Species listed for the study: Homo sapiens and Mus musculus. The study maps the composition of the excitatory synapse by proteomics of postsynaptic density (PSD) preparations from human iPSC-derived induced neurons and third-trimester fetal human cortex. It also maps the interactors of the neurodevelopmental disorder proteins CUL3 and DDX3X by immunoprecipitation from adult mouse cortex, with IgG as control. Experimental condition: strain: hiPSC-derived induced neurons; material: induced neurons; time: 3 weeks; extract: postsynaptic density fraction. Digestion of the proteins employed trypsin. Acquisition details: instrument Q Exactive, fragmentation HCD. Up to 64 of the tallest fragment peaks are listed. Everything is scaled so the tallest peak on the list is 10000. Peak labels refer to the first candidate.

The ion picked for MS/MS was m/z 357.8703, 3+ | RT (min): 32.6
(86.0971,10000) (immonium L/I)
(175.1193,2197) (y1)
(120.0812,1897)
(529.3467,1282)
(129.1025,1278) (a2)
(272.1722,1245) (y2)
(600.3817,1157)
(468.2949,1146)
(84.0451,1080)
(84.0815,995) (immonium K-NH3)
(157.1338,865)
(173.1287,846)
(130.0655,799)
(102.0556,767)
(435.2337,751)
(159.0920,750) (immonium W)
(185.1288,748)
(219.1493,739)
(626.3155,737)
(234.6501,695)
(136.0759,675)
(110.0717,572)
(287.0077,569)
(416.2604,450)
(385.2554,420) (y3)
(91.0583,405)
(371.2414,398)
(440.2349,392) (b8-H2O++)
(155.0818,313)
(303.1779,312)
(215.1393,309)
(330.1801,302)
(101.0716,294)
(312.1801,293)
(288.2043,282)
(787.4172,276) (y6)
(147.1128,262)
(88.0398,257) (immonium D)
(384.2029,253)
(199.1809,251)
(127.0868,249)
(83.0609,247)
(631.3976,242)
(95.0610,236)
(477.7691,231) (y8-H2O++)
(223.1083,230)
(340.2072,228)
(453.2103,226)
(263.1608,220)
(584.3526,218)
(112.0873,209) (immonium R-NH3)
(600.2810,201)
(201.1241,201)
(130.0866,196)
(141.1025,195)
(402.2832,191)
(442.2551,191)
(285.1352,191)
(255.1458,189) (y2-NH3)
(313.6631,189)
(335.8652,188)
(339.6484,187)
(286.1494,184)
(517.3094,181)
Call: VGKDTWLPR
Reliability: 95%
Modifications: none
Elemental formula: C49H78N14O13
Precursor error: +1.7 ppm
Explained intensity: 44%